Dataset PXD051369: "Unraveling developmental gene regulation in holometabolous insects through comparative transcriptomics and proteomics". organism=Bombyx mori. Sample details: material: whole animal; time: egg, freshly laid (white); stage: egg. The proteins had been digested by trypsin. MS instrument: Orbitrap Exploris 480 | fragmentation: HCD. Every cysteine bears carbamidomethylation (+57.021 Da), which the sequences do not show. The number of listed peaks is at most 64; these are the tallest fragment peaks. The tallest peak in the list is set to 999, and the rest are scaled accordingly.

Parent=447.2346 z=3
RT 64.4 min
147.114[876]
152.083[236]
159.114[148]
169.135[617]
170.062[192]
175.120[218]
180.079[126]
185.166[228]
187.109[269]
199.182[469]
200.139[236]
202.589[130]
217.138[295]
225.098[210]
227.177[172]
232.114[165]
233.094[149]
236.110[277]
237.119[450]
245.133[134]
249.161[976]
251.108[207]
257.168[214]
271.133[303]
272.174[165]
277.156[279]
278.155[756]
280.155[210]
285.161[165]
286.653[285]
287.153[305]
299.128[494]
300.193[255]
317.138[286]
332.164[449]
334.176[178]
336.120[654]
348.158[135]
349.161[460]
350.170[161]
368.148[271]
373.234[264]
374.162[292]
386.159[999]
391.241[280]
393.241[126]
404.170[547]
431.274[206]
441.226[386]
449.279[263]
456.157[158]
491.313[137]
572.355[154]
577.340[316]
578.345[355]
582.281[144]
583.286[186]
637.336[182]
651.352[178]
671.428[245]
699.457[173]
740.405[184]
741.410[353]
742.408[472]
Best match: (ac)-HHSPVYSVIMK - highly likely
Modified residues: acetylation on the N-terminus; Calculated monoisotopic mass: 1338.6754 Da; Precursor mass error: +4.9 ppm; Matched intensity: 29%; Protein match: Egg-specific protein (693022, Q17219); Species: Bombyx mori
Fragment ions: 147.114 -> y1; 152.083 -> a1; 180.079 -> b1; 202.589 -> b3++; 278.155 -> y2; 299.128 -> b2-H2O; 300.193 -> int. SVI; 317.138 -> b2; 386.159 -> b3-H2O; 391.241 -> y3; 404.170 -> b3; 577.340 -> y5; 582.281 -> b5-H2O; 740.405 -> y6